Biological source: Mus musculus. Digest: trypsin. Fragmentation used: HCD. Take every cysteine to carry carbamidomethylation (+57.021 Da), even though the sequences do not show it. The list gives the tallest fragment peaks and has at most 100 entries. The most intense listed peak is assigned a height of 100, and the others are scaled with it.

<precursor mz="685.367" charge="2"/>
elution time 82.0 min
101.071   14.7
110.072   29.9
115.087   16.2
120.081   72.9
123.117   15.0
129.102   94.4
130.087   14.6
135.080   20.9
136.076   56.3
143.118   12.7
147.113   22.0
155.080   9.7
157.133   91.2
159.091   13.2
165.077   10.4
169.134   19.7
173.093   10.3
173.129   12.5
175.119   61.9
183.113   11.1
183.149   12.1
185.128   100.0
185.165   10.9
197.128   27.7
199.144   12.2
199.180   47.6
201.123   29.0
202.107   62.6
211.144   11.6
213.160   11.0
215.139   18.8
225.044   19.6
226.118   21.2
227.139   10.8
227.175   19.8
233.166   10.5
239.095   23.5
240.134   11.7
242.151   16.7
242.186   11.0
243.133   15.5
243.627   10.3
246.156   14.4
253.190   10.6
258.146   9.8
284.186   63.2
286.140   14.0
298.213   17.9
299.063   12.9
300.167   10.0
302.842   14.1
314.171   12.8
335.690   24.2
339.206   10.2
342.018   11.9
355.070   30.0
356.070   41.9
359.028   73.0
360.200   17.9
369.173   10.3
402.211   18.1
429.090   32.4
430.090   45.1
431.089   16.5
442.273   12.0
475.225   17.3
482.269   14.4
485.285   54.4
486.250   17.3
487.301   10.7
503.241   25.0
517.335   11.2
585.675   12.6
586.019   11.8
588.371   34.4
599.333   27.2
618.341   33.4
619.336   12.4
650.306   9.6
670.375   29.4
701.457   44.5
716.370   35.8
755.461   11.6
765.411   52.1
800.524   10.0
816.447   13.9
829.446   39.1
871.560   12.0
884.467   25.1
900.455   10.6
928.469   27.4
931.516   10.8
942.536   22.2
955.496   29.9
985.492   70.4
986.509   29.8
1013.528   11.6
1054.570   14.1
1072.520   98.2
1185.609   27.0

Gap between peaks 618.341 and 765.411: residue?
Subtraction gives 147.070, which matches the residue mass of phenylalanine (F) (147.068).

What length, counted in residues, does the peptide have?
12 residues in total.

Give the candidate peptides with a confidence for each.
ALLSGYFMQIAR (confident)

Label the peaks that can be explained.
- 101.071: Q immonium
- 120.081: F immonium
- 136.076: Y immonium
- 157.133: a2
- 175.119: y1
- 185.128: b2
- 240.134: LSG-H2O internal
- 246.156: y2
- 258.146: LSG internal
- 298.213: b3
- 442.273: b5
- 487.301: y4
- 618.341: y5
- 765.411: y6
- 928.469: y7
- 985.492: y8
- 1072.520: y9
- 1185.609: y10

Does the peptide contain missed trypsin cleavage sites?
Zero.